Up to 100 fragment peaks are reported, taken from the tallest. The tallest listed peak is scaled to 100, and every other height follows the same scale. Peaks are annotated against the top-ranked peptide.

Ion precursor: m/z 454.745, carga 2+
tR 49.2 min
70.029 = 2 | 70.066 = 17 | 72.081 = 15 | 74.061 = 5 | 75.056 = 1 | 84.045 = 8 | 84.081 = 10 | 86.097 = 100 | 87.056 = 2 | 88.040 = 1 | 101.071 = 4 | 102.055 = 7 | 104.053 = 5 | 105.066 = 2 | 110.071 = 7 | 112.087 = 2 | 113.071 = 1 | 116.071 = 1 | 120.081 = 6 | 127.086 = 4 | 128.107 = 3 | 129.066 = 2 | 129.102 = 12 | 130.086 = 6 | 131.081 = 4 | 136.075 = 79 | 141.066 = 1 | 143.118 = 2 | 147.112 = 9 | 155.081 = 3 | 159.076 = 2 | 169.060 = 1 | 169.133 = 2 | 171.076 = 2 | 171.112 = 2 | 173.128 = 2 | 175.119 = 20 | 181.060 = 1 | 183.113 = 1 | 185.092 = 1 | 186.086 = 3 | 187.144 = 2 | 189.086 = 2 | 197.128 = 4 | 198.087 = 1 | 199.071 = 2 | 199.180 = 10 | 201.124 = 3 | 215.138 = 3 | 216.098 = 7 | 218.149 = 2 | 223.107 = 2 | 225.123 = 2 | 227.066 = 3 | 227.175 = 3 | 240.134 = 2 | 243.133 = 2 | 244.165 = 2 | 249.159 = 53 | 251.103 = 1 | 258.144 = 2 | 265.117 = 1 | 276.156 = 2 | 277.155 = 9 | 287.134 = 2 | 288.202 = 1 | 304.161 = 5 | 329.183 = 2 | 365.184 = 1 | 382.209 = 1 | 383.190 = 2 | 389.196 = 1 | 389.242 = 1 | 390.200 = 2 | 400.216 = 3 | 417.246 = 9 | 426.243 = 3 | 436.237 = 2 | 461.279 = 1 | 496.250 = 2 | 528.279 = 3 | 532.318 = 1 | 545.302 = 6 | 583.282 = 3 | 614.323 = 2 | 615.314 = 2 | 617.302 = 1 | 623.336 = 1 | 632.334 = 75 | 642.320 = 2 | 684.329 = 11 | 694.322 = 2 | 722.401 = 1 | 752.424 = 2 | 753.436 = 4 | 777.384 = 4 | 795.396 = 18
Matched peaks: 175.119 y1 +R; 304.161 y2 +E; 417.246 y3 +L; 545.302 y4 +Q; 632.334 y5 +S; 795.396 y6 +Y; 277.155 b2 +LY; 287.134 y2-NH3; 400.216 y3-NH3; 528.279 y4-NH3; 614.323 y5-H2O; 615.314 y5-NH3; 777.384 y6-H2O; 389.196 y6-H2O++; 249.159 a2; 198.087 internal SQ-H2O; 215.138 internal LE-CO; 216.098 internal SQ; 223.107 internal YS-CO; 225.123 internal LE-H2O; 243.133 internal LE; 251.103 internal YS; 329.183 internal SQL; 84.045 E-H2O immonium; 86.097 L/I immonium; 101.071 Q immonium; 102.055 E immonium; 112.087 R-NH3 immonium; 136.075 Y immonium
Possible peptides: {"LYSQLER": "confident"}
Chemical formula: C40H65N11O13 | Calculated mass: 907.4763 Da | Bond coverage: 6 of 6 | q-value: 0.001 | From protein: Tropomyosin 3, gamma (Tpm3, D3Z6I8) | Residues: 224-230 | Observed mass: 907.475 Da | Order taken from the database: none

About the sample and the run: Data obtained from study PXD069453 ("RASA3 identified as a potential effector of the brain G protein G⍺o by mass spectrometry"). The specimen is from Mus musculus. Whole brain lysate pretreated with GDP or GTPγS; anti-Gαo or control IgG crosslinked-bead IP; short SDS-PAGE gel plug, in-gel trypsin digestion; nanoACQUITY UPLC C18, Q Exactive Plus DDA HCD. Recorded for this sample: material: whole brain lysate immunoprecipitate; treatment: anti-Gαo IP, GTPγS; dose: 100 µM nucleotide; extract: gel plug in-gel tryptic digest. Cleaved with trypsin. Mass spectrometer: Q Exactive Plus.